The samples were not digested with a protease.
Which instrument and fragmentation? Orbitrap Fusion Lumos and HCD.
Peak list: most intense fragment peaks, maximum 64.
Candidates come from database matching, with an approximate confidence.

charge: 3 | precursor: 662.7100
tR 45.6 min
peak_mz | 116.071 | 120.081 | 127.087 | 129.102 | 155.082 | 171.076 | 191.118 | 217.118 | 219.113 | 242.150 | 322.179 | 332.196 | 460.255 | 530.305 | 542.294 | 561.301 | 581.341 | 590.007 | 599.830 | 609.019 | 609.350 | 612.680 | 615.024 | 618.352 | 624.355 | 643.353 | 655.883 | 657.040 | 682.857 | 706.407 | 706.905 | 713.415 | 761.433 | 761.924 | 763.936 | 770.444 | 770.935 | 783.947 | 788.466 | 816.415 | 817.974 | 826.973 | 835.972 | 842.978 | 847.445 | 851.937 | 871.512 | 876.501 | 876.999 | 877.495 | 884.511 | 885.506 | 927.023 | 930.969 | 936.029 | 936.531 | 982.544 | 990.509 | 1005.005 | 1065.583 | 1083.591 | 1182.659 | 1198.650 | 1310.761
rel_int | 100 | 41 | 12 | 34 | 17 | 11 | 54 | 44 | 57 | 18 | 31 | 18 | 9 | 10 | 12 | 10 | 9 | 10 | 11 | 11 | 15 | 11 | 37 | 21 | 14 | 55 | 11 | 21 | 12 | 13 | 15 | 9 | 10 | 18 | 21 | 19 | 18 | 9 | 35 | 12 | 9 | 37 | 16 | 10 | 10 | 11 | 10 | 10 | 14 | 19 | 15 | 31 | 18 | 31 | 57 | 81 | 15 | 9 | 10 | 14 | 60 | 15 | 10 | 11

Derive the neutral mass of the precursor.
By the relation M = (m/z − 1.00728) × 3, M is 1985.108 Da.

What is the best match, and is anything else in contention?
AFLQTKVPQRSQKASVTP (firm)

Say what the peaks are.
116.071 = y1, 936.531 = b17^2+ M+1, 1083.591 = y10-18, 936.029 = b17^2+, 219.113 = b2, 191.118 = a2, 217.118 = y2, 120.081 = Imm-F, 826.973 = b15-18^2+, 788.466 = b7, 657.040 = precursor-17^3+, 763.936 = y14^2+, 877.495 = b16-17^2+ M+1, 927.023 = b17-18^2+, 242.150 = internal LQ, 332.196 = b3, 835.972 = b15^2+, 884.511 = y16^2+, 876.999 = b16-17^2+, 542.294 = y10-18^2+, 599.830 = y11^2+, 1198.650 = y11, 876.501 = b16-18^2+, 561.301 = b5, 590.007 = y16^3+, 460.255 = b4, 713.415 = y13^2+, 783.947 = b14-17^2+